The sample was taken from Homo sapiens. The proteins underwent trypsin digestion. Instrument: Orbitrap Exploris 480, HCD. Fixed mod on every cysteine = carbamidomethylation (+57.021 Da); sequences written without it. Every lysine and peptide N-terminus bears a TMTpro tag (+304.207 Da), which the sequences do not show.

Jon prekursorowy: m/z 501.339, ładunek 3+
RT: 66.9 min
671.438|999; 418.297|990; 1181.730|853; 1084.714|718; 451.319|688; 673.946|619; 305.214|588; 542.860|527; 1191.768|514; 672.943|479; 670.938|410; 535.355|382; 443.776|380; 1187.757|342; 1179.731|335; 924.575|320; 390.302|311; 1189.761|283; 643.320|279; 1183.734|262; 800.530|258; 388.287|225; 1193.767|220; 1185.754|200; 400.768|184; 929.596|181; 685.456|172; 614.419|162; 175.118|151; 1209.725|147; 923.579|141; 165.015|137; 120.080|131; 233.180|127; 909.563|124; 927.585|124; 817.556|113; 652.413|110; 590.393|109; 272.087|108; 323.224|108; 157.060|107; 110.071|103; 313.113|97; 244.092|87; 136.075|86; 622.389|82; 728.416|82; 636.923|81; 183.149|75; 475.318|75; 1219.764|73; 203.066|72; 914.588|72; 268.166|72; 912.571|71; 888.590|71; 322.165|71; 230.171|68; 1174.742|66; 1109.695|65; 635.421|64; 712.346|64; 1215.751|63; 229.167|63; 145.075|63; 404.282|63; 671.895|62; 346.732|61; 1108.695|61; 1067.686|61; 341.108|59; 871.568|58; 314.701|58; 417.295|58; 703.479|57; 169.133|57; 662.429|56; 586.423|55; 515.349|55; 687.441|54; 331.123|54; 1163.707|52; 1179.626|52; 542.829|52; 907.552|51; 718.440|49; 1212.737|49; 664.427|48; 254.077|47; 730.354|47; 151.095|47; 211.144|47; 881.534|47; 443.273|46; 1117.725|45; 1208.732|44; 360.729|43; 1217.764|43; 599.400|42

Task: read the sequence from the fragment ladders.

Precursor (3+) at m/z 501.339: neutral mass 1500.995 Da.

From a start of water plus a proton (19.018), the y ions read from the C-terminal end:
y1 451.319: +432.301 = K(+304.21)
y 817.556: +366.237 = unidentified residues
y 888.590: +71.034 = A
y 1084.714: +196.124 = a gap that could be P + V
Last y -> MH+ (whole peptide): 417.29 = L/I with the terminal +304.21

b series | from N-terminus | start H+ (1.007):
b1 418.297: +417.290 = L/I with the terminal +304.21
b2 515.349: +97.052 = P
b3 614.419: +99.070 = V
b4 685.456: +71.037 = A

That gives LPVA[366.237]K; these steps do not settle the rest. L is written for L/I.

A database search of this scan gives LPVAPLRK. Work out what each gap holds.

366.237 = PLR (calculated 366.238)
Total: 1501.000 Da calculated, 1500.995 Da from the precursor.

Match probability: 0.95
Labelled peaks: y1 451.319; y4 817.556; y5 888.590; y7 1084.714; y7(2+) 542.860; b1 418.297; b2 515.349; b3 614.419; b4 685.456; y2-NH3 590.393; y3-NH3 703.479; y4-NH3 800.530; y4-NH3(2+) 400.768; y5-NH3 871.568; y7-NH3 1067.686; a1 390.302; a3 586.423; internal PVA 268.166; intact tag 305.214